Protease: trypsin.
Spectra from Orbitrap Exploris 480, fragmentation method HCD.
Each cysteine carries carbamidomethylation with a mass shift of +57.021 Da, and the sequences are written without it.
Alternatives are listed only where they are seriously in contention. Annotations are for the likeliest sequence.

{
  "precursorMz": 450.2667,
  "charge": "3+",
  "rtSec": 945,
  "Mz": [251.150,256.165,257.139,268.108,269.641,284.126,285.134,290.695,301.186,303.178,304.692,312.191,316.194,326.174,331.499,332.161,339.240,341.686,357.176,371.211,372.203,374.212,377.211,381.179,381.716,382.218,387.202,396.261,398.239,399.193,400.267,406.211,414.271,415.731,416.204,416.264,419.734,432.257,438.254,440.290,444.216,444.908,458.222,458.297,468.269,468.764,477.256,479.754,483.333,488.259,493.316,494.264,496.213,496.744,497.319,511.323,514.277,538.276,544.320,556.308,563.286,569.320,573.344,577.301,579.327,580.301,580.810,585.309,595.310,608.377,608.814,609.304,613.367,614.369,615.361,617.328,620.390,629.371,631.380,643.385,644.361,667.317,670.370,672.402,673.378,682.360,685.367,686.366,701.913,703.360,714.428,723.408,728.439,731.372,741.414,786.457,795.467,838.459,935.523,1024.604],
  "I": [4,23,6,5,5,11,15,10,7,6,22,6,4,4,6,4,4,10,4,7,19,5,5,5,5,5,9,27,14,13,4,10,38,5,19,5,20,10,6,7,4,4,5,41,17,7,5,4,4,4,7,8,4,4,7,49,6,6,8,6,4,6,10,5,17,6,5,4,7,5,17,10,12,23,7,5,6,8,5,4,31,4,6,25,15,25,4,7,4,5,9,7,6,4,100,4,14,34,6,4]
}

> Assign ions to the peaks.
b5++ at 256.165, PGE internal at 284.126, b3 at 301.186, b6++ at 304.692, PLT internal at 312.191, KLP internal at 339.240, y7++ at 371.211, PPGE internal at 381.179, b4-H2O at 396.261, b4 at 414.271, y8++ at 419.734, y4-H2O at 440.290, y4 at 458.297, b5-H2O at 493.316, PGEPL internal at 494.264, b5 at 511.323, PGEPLT internal at 595.310, b6 at 608.377, y6 at 644.361, y7-H2O at 723.408, y7 at 741.414, y8 at 838.459, y9 at 935.523

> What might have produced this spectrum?
ATKLPPPGEPLTK - 0.99

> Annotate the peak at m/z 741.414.
Peak m/z 741.414 -> y7: the last 7 residues (PGEPLTK), charge 1+.

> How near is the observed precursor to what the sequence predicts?
Theoretical m/z 450.2660; mass error +1.5 ppm.

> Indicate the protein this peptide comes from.
Uncharacterized protein (MXAN_4211, Q1D4N7), residues 134 to 146.

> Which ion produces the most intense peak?
You are looking at y7 at m/z 741.414, which corresponds to the last 7 residues (PGEPLTK), charge 1+.